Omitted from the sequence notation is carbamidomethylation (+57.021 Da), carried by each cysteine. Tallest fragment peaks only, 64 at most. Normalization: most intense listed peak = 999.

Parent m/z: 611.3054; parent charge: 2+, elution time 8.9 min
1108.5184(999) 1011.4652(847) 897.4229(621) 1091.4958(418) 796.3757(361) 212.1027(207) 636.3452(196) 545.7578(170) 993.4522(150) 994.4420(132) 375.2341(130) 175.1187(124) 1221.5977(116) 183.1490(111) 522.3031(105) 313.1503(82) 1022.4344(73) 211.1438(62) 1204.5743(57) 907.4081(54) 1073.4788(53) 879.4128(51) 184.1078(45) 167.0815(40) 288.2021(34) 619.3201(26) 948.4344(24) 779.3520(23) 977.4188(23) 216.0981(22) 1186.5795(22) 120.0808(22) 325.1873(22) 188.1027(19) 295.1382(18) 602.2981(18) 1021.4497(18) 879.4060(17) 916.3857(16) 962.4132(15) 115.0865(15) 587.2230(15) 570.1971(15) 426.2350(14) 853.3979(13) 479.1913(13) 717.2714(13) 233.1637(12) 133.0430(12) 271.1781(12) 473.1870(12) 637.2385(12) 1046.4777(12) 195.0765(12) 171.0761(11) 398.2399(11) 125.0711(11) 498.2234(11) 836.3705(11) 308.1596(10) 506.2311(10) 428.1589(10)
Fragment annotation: y_1 +R = 175.12, y_2 +I = 288.20, y_3 +S = 375.23, y_4 +F = 522.30, y_5 +N = 636.35, y_6 +C = 796.38, y_7 +T = 897.42, y_8 +N = 1011.47, y_8++ = 506.23, y_9 +P = 1108.52, b_2 +LP = 211.14, b_3 +N = 325.19, b_4 +T = 426.24, y_2-NH3 = 271.18, y_5-NH3 = 619.32, y_6-NH3 = 779.35, y_7-H2O = 879.41, y_8-H2O = 993.45, y_8-NH3 = 994.44, y_9-NH3 = 1091.50, y_9-H2O++ = 545.76, b_3-NH3 = 308.16, a_2 = 183.15, a_4 = 398.24, parent-H2O++ = 602.30, parent = 1221.60, PN-CO internal = 184.11, NT-CO internal = 188.10, PN internal = 212.10, NT internal = 216.10, PNT-H2O internal = 295.14, PNT internal = 313.15, PNTCN internal = 587.22, immonium F = 120.08, immonium C(cam) = 133.04
Call: LPNTCNFSIR
Est. probability: 0.99
PTMs: only the fixed ones; Molecular formula: C52H84N16O16S; Error: -0.8 ppm; Intensity explained: 90%

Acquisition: Sample details: material: cells. Digestion enzyme: trypsin. Acquisition was done on Orbitrap Fusion Lumos.